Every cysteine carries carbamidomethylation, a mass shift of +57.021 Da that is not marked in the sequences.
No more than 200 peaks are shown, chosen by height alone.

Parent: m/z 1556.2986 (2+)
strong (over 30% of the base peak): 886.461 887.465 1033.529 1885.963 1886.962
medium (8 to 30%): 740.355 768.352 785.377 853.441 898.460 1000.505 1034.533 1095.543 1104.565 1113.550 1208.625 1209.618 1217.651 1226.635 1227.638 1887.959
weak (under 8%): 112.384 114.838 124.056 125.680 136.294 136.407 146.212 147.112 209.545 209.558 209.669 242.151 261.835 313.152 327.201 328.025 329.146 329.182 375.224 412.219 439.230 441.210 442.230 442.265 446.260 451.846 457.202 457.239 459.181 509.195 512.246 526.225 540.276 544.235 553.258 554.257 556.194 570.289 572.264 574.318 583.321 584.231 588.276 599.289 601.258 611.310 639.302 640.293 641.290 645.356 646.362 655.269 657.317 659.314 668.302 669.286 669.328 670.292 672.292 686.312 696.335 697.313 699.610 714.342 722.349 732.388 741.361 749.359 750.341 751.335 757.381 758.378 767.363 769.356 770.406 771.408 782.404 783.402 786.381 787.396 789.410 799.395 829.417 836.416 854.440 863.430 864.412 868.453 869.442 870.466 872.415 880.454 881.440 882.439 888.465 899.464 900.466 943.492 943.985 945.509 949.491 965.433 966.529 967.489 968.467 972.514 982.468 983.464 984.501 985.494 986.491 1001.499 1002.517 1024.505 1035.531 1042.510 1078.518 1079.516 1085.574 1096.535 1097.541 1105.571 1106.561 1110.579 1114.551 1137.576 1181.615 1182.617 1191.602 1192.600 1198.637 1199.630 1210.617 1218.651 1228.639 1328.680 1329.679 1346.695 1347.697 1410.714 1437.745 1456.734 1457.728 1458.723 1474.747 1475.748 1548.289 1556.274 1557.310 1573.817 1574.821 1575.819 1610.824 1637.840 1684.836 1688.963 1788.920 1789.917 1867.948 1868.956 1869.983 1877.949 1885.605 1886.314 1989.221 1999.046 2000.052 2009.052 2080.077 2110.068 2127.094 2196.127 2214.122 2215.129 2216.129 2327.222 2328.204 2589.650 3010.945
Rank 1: LAGSQDNVISQIPSQVQELAFPGSAQAVEK, 99%
Mass error: -1.9 ppm | Bonds covered: 26 of 29 | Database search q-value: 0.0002 | Observed mass: 3110.583 Da
Ion assignments: 147.112 y1, 242.151 b3, 313.152 internal PSQ, 327.201 internal NVI, 329.146 internal DNV, 329.182 b4, 375.224 y3, 412.219 internal PSQV, 439.230 b5-H2O, 441.210 internal PGSAQ, 442.230 internal DNVI, 442.265 internal ISQI, 446.260 y4, 457.202 internal QDNV, 457.239 b5, 512.246 internal PGSAQA, 540.276 internal PSQVQ, 572.264 b6, 574.318 y5, 645.356 y6, 646.362 y6 M+1, 668.302 b7-H2O, 669.286 b7-NH3, 670.292 b7-NH3 M+1, 686.312 b7, 732.388 y7, 757.381 a8, 758.378 a8 M+1, 767.363 b8-H2O, 768.352 b8-NH3, 769.356 b8-NH3 M+1, 785.377 b8, 786.381 b8 M+1, 789.410 y8, 868.453 y9-H2O, 869.442 y9-NH3, 870.466 a9, 880.454 b9-H2O, 881.440 b9-NH3, 882.439 b9-NH3 M+1, 886.461 y9, 887.465 y9 M+1, 888.465 y9 M+2, 898.460 b9, 899.464 b9 M+1, 900.466 b9 M+2, 943.492 y18++, 967.489 b10-H2O, 968.467 b10-NH3, 985.494 b10, 986.491 b10 M+1, 1033.529 y10, 1034.533 y10 M+1, 1035.531 y10 M+2, 1095.543 b11-H2O, 1104.565 y11, 1105.571 y11 M+1, 1113.550 b11, 1114.551 b11 M+1, 1198.637 a12, 1199.630 a12 M+1, 1208.625 b12-H2O, 1209.618 b12-NH3, 1210.617 b12-NH3 M+1, 1217.651 y12, 1218.651 y12 M+1, 1226.635 b12, 1227.638 b12 M+1, 1228.639 b12 M+2, 1328.680 y13-H2O, 1329.679 y13-H2O M+1, 1346.695 y13, 1347.697 y13 M+1, 1410.714 b14, 1456.734 y14-H2O, 1457.728 y14-NH3, 1458.723 y14-NH3 M+1, 1474.747 y14, 1475.748 y14 M+1, 1573.817 y15, 1574.821 y15 M+1, 1575.819 y15 M+2, 1637.840 b16, 1684.836 y16-NH3, 1788.920 y17, 1789.917 y17 M+1, 1867.948 y18-H2O, 1868.956 y18-H2O M+1, 1885.963 y18, 1886.962 y18 M+1, 1887.959 y18 M+2, 1999.046 y19, 2000.052 y19 M+1, 2110.068 y20-NH3, 2127.094 y20, 2196.127 y21-H2O, 2214.122 y21, 2215.129 y21 M+1, 2216.129 y21 M+2, 2327.222 y22

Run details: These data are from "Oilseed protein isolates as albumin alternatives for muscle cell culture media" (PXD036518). Alkaline extraction (pH 12.5), acid precipitation (pH 4.5), resolubilization at pH 7.2, 3 kDa ultrafiltration; DTT/IAA, S-trap trypsin digestion; nanoLC C18 100-min gradient, Orbitrap Exploris 480 DDA. Digest: trypsin. MS/MS on Orbitrap Exploris 480, fragmentation by HCD.